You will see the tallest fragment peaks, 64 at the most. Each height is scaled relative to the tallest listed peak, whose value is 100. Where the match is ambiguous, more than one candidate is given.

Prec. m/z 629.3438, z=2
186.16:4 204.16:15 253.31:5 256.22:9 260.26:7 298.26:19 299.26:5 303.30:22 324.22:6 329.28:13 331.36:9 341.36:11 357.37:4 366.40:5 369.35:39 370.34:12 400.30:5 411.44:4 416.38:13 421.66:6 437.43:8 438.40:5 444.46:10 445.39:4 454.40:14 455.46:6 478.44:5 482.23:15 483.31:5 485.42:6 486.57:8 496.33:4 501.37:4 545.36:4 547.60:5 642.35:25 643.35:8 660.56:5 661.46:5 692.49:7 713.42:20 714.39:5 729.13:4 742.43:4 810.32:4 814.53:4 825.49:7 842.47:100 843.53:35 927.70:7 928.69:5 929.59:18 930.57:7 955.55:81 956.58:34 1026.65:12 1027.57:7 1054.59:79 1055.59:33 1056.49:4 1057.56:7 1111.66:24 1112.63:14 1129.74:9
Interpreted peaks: y2 204.16, y3 303.30, y4 416.38, y5 545.36, y9 929.59, b3 329.28, b4 400.30, b6 642.35, b7 713.42, b8 842.47, b9 955.55, b10 1054.59, b11 1111.66, b5-17 496.33, b8-17 825.49, a5 485.42, a8 814.53, y10-18 or a10 1026.65, b6 isotope 643.35, b7 isotope 714.39, b8 isotope 843.53, y9 isotope 930.57, b9 isotope 956.58, b10 isotope 1055.59, b11 isotope 1112.63
Candidate sequences: {"RGDALEAEIVGK": "very high"}
PTMs: none
Theoretical neutral mass: 1256.6725 Da
Bonds covered: 8 of 11
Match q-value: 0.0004
Source protein: Fumarylacetoacetase-like C-terminal domain-containing protein (B9G79_12510, A0A1Z3NA27)
Location: 176-187
Species: Bdellovibrio bacteriovorus

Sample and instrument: The digest was prepared with trypsin. Fragmentation method: CID. Fragment m/z values are accurate only to about 0.5.